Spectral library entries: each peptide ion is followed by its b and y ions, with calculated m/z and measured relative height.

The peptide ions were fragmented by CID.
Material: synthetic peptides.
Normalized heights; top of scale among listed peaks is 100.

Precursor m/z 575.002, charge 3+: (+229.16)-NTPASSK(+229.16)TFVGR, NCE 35
175.119	6.0 = y1
232.140	4.0 = y2
331.209	4.0 = y3
344.213	23.0 = b1
445.261	36.0 = b2
468.795	4.0 = y6^2+
478.277	7.0 = y4
512.311	9.0 = y7^2+
542.314	4.0 = b3
555.827	12.0 = y8^2+
579.325	6.0 = y5
591.346	6.0 = y9^2+
613.351	12.0 = b4
623.364	20.0 = b8^2+
639.872	100.0 = y10^2+
690.396	41.0 = y11^2+
696.898	36.0 = b9^2+
700.383	6.0 = b5
746.432	45.0 = b10^2+
774.943	92.0 = b11^2+
787.415	4.0 = b6
936.583	2.0 = y6
1023.615	2.0 = y7
1110.647	2.0 = y8
1181.684	1.0 = y9
1278.737	3.0 = y10
1392.789	1.0 = b9

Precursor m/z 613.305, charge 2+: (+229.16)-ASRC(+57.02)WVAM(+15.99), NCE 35
237.090	9.0 = y2
301.207	5.0 = b1
336.159	2.0 = y3
352.689	5.0 = b4^2+
388.239	5.0 = b2
445.729	15.0 = b5^2+
463.205	4.0 = y7^2+
495.263	37.0 = b6^2+
522.238	16.0 = y4
530.782	100.0 = b7^2+
544.340	5.0 = b3
682.269	2.0 = y5
704.371	1.0 = b4
838.370	2.0 = y6
890.450	3.0 = b5
925.402	7.0 = y7
989.519	15.0 = b6
1060.556	14.0 = b7

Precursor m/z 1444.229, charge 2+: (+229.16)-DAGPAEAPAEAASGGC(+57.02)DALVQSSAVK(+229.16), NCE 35
416.234	2.0 = b2
473.256	10.0 = b3
475.344	10.0 = y2
546.381	9.0 = y3
570.308	4.0 = b4
633.413	11.0 = y4
641.346	30.0 = b5
720.445	15.0 = y5
770.388	85.0 = b6
839.935	5.0 = y15^2+
841.425	83.0 = b7
848.504	29.0 = y6
938.478	6.0 = b8
947.572	27.0 = y7
1009.515	17.0 = b9
1024.020	2.0 = y19^2+
1059.539	1.0 = y20^2+
1060.656	16.0 = y8
1131.693	100.0 = y9
1138.558	36.0 = b10
1208.105	5.0 = y23^2+
1209.595	28.0 = b11
1236.615	3.0 = y24^2+
1246.720	11.0 = y10
1272.134	4.0 = y25^2+
1280.632	29.0 = b12
1367.664	22.0 = b13
1406.751	11.0 = y11
1424.686	5.0 = b14
1463.773	9.0 = y12
1481.707	6.0 = b15
1520.794	28.0 = y13
1607.826	27.0 = y14
1641.738	4.0 = b16
1678.863	28.0 = y15
1749.900	33.0 = y16
1756.765	55.0 = b17
1827.802	8.0 = b18
1878.943	11.0 = y17
1940.886	14.0 = b19
1949.980	3.0 = y18